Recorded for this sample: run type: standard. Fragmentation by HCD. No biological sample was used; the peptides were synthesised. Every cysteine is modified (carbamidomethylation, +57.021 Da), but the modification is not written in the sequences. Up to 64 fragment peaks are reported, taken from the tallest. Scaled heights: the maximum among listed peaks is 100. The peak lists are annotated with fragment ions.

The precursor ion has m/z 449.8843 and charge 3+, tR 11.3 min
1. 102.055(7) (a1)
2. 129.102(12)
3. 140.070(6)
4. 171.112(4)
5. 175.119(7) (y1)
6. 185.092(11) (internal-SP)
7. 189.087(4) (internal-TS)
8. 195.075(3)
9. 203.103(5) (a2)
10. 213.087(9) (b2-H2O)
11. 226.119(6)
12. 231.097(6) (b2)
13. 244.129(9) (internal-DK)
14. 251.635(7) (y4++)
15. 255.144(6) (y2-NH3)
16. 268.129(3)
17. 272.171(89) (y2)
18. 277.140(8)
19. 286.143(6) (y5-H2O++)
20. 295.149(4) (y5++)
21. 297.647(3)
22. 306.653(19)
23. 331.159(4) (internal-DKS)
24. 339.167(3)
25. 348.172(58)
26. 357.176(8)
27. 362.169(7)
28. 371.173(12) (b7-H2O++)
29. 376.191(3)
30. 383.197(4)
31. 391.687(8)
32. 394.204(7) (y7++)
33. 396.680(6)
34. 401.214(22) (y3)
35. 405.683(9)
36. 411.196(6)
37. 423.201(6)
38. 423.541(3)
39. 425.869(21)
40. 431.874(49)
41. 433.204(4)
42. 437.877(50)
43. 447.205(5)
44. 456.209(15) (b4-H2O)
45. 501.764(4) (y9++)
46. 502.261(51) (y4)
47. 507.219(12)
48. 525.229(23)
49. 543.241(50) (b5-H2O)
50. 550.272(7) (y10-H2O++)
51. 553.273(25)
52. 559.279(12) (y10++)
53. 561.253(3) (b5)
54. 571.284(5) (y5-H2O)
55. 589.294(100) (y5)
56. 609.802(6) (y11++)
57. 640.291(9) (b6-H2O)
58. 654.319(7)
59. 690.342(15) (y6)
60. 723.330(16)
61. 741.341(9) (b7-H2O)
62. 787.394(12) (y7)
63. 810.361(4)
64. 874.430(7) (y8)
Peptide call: ETDKSPTSTEPR
Certainty: 0.99
Modifications: none
Chemical formula: C54H90N16O24
Calculated monoisotopic mass: 1346.6314 Da
Precursor neutral mass: 1346.631 Da
Stretches of unproven order: none